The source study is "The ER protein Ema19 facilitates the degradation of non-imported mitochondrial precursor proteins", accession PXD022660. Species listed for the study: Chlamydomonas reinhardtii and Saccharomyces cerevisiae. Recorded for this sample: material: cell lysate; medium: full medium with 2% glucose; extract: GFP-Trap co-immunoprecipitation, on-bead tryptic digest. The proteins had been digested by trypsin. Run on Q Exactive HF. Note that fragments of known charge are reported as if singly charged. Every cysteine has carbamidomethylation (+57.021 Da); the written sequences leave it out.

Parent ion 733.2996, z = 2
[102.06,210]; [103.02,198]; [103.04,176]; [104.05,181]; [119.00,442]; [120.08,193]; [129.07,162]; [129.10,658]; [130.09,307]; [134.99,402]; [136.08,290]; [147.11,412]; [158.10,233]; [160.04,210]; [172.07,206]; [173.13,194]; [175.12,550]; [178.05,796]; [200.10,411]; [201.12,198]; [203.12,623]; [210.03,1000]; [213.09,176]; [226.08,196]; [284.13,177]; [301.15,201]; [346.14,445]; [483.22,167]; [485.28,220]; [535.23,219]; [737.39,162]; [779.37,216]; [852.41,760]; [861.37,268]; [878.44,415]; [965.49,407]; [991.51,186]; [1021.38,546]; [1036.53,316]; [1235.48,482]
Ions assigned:
175.12  y1
535.23  y4
861.37  y6
1021.38  y7
1235.48  y9
346.14  b3
203.12  a2
104.05  imm M
136.08  imm Y
Possible peptides:
* MVDVCYYNMDR (almost certain, 99%)
Chemical formula: C61H92N16O20S3; Calculated mass: 1464.5836 Da; Explained intensity: 26%; Protein match: ADP-ribosylation factor guanine nucleotide-exchange factor SEC7 (SEC7, P11075); Protein positions: 1318-1328; Order taken from the database: M1-V2, N8-D10